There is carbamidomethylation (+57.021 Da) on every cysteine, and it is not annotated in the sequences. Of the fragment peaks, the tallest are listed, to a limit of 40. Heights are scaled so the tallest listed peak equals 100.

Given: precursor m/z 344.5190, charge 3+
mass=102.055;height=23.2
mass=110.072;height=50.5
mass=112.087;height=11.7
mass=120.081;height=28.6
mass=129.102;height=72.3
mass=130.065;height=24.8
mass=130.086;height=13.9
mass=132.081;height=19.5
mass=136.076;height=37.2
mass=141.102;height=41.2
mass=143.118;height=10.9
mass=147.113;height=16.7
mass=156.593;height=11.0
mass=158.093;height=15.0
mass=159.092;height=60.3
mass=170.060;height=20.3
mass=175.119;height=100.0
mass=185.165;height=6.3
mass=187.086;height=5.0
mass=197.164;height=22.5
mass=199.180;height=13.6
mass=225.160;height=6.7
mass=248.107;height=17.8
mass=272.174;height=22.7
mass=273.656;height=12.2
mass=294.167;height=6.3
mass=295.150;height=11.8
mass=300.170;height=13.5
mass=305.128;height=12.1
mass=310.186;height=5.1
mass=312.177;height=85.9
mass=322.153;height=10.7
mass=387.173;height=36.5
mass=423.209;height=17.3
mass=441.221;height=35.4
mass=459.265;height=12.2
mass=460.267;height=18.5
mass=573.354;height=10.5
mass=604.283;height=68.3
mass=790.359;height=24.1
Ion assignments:
175.119 → y1
312.177 → y2
156.593 → y2^2
441.221 → y3
604.283 → y4
790.359 → y5
158.093 → y1-NH3
294.167 → y2-H2O
295.150 → y2-NH3
423.209 → y3-H2O
387.173 → y5-NH3^2
225.160 → b2-NH3
272.174 → internal-IW-CO
300.170 → internal-IW
102.055 → Imm-E
110.072 → Imm-H
112.087 → Imm-R-NH3
136.076 → Imm-Y
159.092 → Imm-W
Leading candidate: KIWYEHR
Match confidence: 99%
Other possibilities: n/a
PTMs: none
Formula: C49H70N14O11
Theoretical neutral mass: 1030.5348 Da
Precursor error: +0.3 ppm
Explained intensity: 62%
Bonds covered: 5 of 6
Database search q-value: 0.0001
Protein: Isocitrate dehydrogenase [NADP] (tca-5, V5ILI1)
Protein positions: 294-300
Taxon: Neurospora crassa
Neutral mass: 1030.535 Da
Order not fixed by the main ion series: K1-I2

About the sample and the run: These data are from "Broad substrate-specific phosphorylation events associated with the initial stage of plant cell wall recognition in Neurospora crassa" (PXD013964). The biological material was derived from Neurospora crassa. Experimental condition: strain: FGSC 2489; genotype: wild type; medium: Vogel's salts, pre-grown on 2% sucrose; treatment: glucomannodextrins; dose: 2 mM; time: 2 minute. Digestion protease: trypsin. Recorded on Q Exactive.